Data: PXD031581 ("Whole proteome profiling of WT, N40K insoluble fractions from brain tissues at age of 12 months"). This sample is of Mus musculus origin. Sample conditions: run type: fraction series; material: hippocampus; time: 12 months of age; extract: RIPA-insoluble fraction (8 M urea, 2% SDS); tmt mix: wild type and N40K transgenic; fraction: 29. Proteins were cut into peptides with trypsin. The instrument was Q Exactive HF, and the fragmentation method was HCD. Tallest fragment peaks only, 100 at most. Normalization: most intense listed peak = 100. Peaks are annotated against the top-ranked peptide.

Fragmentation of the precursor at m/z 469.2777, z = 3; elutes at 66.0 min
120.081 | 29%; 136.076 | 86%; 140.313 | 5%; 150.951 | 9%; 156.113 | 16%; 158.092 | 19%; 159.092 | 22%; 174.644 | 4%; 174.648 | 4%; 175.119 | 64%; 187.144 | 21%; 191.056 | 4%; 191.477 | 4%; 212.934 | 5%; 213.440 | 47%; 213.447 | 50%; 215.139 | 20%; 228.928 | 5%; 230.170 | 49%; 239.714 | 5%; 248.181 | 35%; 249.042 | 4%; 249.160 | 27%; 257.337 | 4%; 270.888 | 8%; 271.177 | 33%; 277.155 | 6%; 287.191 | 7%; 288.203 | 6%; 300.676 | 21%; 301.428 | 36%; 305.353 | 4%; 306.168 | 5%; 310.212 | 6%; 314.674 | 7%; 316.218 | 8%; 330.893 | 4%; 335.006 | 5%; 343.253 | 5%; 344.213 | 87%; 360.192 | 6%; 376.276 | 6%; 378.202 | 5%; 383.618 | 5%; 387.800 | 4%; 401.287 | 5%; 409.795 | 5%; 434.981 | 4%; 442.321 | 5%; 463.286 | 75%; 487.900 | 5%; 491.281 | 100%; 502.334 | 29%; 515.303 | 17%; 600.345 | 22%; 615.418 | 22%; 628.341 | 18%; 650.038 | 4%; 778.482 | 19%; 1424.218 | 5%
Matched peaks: 175.119 is y_1, 288.203 is y_2, 401.287 is y_3, 502.334 is y_4, 615.418 is y_5, 778.482 is y_6, 344.213 is b_1, 491.281 is b_2, 628.341 is b_3, 314.674 is b_3^2+, 158.092 is y_1-NH3, 271.177 is y_2-NH3, 316.218 is a_1, 463.286 is a_2, 600.345 is a_3, 187.144 is internal IT-CO, 215.139 is internal IT, 249.160 is internal YI-CO, 277.155 is internal YI, 360.192 is internal YIT-H2O, 378.202 is internal YIT, 120.081 is imm(F), 136.076 is imm(Y), 230.170 is tag ion
Sequence: (+229.16)-NFHYITILR (almost certain)
Modifications: a TMT 6/10/11-plex tag on the N-terminus | Explained intensity: 67%